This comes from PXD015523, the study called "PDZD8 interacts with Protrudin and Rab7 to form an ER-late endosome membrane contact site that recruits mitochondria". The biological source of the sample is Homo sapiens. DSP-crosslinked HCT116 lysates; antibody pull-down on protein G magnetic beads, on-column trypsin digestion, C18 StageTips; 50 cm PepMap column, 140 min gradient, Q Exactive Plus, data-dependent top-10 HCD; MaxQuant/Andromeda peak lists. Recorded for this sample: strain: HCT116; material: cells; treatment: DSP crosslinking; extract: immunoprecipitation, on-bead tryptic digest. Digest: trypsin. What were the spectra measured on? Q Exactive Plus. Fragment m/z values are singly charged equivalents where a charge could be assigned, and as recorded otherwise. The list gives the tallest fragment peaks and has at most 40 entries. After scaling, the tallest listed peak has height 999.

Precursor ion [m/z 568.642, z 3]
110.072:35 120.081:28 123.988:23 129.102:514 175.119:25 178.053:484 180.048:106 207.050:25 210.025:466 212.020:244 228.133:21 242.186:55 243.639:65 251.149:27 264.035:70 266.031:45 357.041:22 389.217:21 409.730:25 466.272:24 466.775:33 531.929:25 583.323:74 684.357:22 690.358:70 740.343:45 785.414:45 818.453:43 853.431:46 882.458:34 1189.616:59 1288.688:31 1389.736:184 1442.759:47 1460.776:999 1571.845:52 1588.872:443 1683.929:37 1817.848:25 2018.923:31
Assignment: AAPPPPPPPPPLESSPR (90%)
PTMs: none; Molecular formula: C79H122N20O22; Backbone bonds with an ion: 4 of 16; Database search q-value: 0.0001; Precursor neutral mass: 1702.904 Da; Order not fixed by the main ion series: A1-P4, P11-P16
Peaks accounted for:
175.119: y1
684.357: y13^2
785.414: y7
882.458: y8